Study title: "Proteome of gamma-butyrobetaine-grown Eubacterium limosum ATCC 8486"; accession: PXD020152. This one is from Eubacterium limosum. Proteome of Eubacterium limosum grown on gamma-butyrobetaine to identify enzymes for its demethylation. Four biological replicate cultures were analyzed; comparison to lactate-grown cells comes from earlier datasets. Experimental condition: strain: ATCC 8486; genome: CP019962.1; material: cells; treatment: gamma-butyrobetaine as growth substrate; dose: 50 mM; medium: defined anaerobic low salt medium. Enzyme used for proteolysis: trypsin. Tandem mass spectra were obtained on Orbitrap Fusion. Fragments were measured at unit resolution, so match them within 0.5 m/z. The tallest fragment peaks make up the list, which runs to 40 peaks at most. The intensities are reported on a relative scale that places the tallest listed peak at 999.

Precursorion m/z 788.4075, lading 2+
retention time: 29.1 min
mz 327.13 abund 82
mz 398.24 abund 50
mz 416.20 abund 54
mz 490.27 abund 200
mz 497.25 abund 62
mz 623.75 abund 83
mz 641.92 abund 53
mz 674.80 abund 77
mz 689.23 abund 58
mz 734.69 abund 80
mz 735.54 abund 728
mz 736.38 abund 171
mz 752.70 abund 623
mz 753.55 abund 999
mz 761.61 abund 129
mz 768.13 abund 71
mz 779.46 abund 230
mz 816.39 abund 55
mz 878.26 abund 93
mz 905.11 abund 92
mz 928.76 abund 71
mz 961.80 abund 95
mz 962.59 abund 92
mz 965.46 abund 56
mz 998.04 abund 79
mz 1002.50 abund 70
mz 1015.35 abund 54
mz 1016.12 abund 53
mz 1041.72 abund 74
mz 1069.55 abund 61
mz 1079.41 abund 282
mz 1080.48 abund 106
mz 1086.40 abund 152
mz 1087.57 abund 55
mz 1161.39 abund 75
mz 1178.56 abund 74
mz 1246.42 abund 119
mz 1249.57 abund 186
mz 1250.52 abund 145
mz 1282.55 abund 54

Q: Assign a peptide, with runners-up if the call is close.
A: NLVAVNSDSDAPVFK
Probability correct: 0.99

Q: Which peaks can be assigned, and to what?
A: y4 490.27; y8 878.26; y9 965.46; y10 1079.41; y11 1178.56; y12 1249.57; y13^2+ 674.80; b3 327.13; b4 398.24; b5 497.25; b10 1015.35; b11 1086.40; b13 1282.55; y11-NH3 1161.39; b11-NH3 1069.55; precursor-H2O^2+ 779.46; y10 iso1 1080.48; b11 iso1 1087.57; y12 iso1 1250.52